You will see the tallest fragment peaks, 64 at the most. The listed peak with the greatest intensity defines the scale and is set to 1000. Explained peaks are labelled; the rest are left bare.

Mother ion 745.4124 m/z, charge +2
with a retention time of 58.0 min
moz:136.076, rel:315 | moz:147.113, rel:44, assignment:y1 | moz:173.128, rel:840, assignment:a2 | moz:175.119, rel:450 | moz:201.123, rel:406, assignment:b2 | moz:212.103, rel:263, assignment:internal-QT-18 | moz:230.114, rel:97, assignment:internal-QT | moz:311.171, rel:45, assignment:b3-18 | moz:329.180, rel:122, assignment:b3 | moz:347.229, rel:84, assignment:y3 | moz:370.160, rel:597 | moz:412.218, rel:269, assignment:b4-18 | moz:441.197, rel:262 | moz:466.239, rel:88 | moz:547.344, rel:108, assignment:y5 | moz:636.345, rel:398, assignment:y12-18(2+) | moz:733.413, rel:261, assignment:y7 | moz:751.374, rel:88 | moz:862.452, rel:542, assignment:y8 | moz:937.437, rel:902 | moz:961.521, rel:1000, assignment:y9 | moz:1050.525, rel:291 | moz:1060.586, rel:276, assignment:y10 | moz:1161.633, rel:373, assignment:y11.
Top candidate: TVQTVVEADSLSIK - very high
Molecular formula: C64H112N16O24 | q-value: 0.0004

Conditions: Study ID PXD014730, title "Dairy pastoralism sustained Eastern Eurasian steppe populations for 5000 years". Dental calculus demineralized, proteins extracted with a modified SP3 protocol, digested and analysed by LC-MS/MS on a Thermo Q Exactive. Recorded for this sample: organism: Homo sapiens (ancient); material: dental calculus; extract: demineralized, SP3 protein extraction. The peptides come from proteins digested with trypsin. The experiment used Q Exactive as its mass spectrometer.